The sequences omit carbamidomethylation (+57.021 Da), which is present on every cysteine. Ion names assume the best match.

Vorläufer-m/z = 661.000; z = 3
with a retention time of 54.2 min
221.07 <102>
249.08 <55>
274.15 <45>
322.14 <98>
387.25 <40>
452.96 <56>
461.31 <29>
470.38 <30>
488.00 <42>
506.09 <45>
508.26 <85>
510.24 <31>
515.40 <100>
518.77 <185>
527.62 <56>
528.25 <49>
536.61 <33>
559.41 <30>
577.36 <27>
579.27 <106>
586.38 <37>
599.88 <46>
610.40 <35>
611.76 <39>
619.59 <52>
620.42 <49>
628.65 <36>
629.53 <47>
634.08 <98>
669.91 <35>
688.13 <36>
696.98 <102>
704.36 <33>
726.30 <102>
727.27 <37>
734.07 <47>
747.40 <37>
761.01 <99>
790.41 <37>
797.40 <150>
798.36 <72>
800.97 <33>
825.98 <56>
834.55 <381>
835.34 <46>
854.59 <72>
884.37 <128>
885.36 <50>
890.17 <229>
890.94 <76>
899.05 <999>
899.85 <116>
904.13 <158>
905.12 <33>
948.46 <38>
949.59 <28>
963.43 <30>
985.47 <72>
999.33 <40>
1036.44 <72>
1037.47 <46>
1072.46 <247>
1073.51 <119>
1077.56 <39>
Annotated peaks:
- 274.15: y2 +VR
- 387.25: y3 +L
- 515.40: y4 +Q
- 586.38: y5 +A
- 322.14: y6^2 +G
- 790.41: y7 +M[Oxidation]
- 452.96: y8^2 +N
- 696.98: y12^2
- 761.01: y13^2 +K
- 834.55: y14^2 +F
- 899.05: y15^2 +E
- 461.31: b4
- 704.36: b6 +KD
- 948.46: b8 +PF
- 1077.56: b9 +E
- 669.91: b11^2 +NM[Oxidation]
- 734.07: b13^2 +GA
- 854.59: b15^2 +QL
- 904.13: b16^2 +V
- 890.17: y15-H2O^2
- 949.59: b8 isotope
Suggested sequence: AIEFKDPFENM[Oxidation]GAQLVR, probability 99%
Modifications: oxidation on M11
Elemental formula: C88H137N23O27S
Calculated monoisotopic mass: 1979.9775 Da
Share of listed intensity explained: 48%
Bonds covered: 14 of 16
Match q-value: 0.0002
Precursor neutral mass: 1979.978 Da
Order not shown by the fragments: A1-I2, P7-F8

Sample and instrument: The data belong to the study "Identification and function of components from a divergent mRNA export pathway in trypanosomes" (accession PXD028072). Biological source: Trypanosoma cruzi Dm28c. Sample details: strain: Dm28c; genotype: wild type. Digest: trypsin. Acquired on LTQ Orbitrap XL ETD. Fragment tolerance: 0.5 m/z.